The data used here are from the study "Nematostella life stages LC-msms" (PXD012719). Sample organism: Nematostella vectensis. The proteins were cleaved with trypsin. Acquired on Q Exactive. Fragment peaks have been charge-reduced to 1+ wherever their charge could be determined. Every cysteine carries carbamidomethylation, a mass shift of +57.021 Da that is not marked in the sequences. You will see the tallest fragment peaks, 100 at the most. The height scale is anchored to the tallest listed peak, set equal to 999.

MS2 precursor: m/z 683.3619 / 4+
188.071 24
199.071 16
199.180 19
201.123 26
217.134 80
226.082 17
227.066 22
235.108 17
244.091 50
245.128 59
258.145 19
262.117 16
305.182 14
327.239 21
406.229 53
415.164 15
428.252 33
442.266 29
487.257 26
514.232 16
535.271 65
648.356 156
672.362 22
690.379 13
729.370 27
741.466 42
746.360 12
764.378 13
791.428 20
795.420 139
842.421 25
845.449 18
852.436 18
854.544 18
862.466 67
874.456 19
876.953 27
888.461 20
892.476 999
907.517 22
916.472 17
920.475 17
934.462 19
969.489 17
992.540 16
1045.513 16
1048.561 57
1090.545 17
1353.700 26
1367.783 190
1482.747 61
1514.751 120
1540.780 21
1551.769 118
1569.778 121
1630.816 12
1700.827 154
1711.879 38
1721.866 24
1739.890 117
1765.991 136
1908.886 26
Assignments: y3 305.182, y4 406.229, y5 535.271, y6 648.356, y7 795.420, y8 892.476, y10 1048.561, b3 327.239, b4 442.266, b6 690.379, b7 791.428, b8 862.466, b12 1353.700, b13 1482.747, b14 1569.778, b16 1739.890, y2-17 201.123, b14-18 1551.769, b16-18 1721.866, a16 1711.879, internal-PF-28 217.134, internal-YA 235.108, internal-PF 245.128, internal-KE 258.145, internal-PFLE 487.257
Sequence: KVVDFTTAKEYAESLGVPFLETSAK (prob. 99%)
Modifications: none
Elemental formula: C125H196N28O40
Calculated monoisotopic mass: 2729.4164 Da
Mass error: +0.8 ppm
Matched intensity: 65%
Backbone bonds with an ion: 16 of 24
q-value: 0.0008
Protein match: Ras-related protein Rab-1A (NEMVEDRAFT_v1g167582, A7S806)
Measured neutral mass: 2729.418 Da
Residues whose order the peaks leave open: K1-V3, F5-T6, K9-A12, S23-K25